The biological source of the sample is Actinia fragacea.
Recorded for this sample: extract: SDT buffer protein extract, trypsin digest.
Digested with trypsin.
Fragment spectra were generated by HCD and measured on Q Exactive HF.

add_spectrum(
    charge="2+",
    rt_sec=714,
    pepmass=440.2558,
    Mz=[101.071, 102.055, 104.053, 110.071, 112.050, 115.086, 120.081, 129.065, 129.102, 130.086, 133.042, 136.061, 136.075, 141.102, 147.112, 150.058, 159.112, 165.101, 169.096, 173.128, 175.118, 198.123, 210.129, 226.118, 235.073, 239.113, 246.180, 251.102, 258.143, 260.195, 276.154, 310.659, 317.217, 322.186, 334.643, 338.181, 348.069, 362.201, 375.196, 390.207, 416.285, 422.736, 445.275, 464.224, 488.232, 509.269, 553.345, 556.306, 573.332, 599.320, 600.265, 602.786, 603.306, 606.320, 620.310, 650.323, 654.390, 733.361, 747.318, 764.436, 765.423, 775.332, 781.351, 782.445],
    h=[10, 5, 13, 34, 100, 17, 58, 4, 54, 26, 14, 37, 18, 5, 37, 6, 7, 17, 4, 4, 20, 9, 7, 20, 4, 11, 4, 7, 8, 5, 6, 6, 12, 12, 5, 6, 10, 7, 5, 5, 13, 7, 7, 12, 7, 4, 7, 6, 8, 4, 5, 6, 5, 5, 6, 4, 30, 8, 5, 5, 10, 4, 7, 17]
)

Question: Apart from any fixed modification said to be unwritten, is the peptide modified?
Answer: No, there is none to report.

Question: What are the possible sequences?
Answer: PQTHVGLK
Chance of being right: 99%
Could also be: -

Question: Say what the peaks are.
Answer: 147.112 (y1) | 260.195 (y2) | 317.217 (y3) | 416.285 (y4) | 553.345 (y5) | 654.390 (y6) | 782.445 (y7) | 226.118 (b2) | 464.224 (b4) | 620.310 (b6) | 310.659 (b6^2) | 129.102 (y1-18) | 130.086 (y1-17) | 764.436 (y7-18) | 765.423 (y7-17) | 198.123 (a2) | 338.181 (int THV) | 101.071 (imm. Q) | 110.071 (imm. H)

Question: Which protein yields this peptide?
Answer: EF-hand domain-containing protein D2-like (LOC116296524, A0A6P8HVH6, Actinia tenebrosa), residues 79 to 86.

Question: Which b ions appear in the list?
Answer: b2, b4 and b6.

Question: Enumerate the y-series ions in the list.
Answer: y1, y2, y3, y4, y5, y6 and y7.